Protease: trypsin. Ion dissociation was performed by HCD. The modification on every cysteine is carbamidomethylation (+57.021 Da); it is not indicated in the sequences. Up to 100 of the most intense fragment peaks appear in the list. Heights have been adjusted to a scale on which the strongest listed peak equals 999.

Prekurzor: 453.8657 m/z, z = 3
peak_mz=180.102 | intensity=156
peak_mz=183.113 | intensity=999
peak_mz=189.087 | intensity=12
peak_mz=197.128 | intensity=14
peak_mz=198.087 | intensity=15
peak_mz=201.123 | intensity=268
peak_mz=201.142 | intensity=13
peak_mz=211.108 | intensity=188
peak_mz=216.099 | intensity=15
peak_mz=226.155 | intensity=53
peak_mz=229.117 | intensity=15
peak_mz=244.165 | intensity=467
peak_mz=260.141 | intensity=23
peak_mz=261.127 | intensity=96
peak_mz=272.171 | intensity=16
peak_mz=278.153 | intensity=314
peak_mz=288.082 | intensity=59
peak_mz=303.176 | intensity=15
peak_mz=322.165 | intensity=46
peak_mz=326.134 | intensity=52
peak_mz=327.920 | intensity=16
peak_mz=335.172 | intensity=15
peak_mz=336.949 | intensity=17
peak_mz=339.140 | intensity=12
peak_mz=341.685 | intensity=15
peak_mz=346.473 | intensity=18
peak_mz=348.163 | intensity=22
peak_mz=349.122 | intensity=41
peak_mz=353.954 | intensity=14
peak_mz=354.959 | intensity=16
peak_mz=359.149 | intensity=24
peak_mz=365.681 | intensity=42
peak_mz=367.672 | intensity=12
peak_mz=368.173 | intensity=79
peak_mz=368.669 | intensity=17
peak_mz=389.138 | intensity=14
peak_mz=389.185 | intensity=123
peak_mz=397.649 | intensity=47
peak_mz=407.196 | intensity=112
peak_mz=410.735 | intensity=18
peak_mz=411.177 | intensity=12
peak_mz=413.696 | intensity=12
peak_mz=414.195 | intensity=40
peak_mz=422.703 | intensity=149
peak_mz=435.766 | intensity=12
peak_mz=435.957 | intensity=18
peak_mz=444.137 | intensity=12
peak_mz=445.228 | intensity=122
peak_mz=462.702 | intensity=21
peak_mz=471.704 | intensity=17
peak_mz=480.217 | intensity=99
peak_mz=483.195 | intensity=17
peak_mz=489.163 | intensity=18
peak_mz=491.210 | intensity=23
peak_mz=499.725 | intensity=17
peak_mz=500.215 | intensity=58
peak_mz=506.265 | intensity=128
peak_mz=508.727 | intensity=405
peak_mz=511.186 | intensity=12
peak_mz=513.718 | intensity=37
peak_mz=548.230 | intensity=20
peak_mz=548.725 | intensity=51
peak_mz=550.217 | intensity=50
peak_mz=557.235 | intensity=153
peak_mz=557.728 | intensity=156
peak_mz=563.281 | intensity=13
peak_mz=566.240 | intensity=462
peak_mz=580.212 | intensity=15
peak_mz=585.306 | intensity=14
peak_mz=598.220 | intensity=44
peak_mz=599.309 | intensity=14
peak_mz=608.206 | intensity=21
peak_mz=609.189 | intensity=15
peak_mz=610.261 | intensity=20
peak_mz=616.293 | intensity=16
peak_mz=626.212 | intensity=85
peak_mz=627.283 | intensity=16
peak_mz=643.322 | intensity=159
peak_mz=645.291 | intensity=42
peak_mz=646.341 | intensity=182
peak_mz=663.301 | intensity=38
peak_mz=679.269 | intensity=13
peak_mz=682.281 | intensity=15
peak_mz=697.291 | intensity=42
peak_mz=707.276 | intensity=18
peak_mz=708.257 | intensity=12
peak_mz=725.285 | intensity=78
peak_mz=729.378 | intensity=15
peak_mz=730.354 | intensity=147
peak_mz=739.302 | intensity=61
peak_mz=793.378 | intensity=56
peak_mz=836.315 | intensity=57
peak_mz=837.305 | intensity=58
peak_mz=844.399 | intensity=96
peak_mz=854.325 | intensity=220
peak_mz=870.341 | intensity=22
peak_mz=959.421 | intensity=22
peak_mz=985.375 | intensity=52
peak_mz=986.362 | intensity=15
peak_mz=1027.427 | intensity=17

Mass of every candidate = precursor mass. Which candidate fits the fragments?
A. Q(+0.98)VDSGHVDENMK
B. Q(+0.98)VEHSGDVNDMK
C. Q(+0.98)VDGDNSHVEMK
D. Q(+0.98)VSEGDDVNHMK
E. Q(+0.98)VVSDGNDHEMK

Candidate C, Q(+0.98)VDGDNSHVEMK. Ion types: b and y; matched: 6 for A, 3 for B, 15 for C, 3 for D and 4 for E.

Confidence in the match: high
Ion assignments:
566.240: y10++
508.727: y9++
278.153: y2
201.123: a2
854.325: b8
211.108: b2-H2O
643.322: y5
557.728: y10-NH3++
557.235: y10-H2O++
422.703: y7++
730.354: y6
506.265: y4
389.185: y3-H2O
407.196: y3
480.217: y8++
261.127: y2-NH3
844.399: y7
288.082: DGD internal
837.305: b8-NH3
500.215: y9-NH3++
836.315: b8-H2O
326.134: b3-H2O
322.165: y5++
365.681: y6++
260.141: y2-H2O
959.421: y8
499.725: y9-H2O++
471.704: y8-NH3++
229.117: b2
339.140: NSH internal
413.696: y7-H2O++